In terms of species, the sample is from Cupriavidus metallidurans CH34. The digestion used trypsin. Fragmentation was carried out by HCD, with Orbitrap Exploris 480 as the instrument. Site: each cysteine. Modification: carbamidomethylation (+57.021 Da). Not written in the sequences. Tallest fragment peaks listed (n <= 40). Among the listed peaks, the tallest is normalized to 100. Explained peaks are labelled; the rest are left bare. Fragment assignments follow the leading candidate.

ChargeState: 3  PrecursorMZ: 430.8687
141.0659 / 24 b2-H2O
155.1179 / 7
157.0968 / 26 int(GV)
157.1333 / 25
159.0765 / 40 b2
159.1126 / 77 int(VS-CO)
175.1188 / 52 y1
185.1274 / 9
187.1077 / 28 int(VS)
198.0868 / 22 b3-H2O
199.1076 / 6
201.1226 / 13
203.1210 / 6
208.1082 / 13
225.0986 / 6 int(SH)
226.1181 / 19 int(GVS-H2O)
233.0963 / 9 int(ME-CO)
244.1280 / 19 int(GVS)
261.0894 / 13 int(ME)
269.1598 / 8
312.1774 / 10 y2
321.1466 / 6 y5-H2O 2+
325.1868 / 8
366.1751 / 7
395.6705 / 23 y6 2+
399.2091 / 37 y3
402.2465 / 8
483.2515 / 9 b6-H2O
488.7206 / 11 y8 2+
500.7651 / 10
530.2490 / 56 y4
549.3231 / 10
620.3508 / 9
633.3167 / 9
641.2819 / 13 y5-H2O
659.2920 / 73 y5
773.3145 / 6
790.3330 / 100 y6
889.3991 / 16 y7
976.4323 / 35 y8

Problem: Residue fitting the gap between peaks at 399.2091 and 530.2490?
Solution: Subtraction gives 131.0399, which matches the residue mass of methionine (M) (131.0405).

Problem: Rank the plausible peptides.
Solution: GTGVSVMEMSHR
Posterior probability: 99%

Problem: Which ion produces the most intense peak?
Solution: The signal at m/z 790.3330 corresponds to y6, namely the last 6 residues (MEMSHR), charge 1+.

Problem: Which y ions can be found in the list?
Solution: y1, y2, y3, y4, y5, y6, y7 and y8.